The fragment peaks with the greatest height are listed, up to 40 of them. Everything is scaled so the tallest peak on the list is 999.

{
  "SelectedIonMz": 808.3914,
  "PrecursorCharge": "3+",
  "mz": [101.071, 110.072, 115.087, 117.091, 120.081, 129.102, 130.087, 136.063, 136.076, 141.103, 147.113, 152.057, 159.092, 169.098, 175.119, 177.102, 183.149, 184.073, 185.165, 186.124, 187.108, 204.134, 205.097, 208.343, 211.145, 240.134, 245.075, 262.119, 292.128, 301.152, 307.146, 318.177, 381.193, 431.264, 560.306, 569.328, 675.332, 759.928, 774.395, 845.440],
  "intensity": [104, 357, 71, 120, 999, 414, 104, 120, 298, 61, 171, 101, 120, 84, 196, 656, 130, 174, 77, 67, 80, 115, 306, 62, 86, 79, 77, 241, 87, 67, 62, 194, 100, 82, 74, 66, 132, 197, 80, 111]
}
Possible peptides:
1) GFGFVNFTTHEAAAQAVDELNGK [fairly high]
Modified residues: none
Mass error: -1.2 ppm
Intensity explained: 66%
Cleavages seen: 10 of 22
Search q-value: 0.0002
Protein match: Polyadenylate-binding protein, cytoplasmic and nuclear (pabp-1, Q7S6N6)
Taxon: Neurospora crassa
Precursor neutral mass: 2422.152 Da
Order taken from the database: G1-F2, F4-Q15
Explained peaks:
- immonium Q, 101.071
- immonium H, 110.072
- immonium F, 120.081
- y1-H2O+, 129.102
- y1-NH3+, 130.087
- y1+, 147.113
- a2+, 177.102
- y2-H2O+, 186.124
- y2-NH3+, 187.108
- y2+, 204.134
- b2+, 205.097
- internal-DE, 245.075
- b3+, 262.119
- y3-NH3+, 301.152
- y3+, 318.177
- y4+, 431.264
- y5+, 560.306
- y6+, 675.332
- y7+, 774.395
- y8+, 845.440

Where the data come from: Sample source (organism): Neurospora crassa. Proteolytic enzyme: trypsin. Tandem mass spectra were obtained on Q Exactive.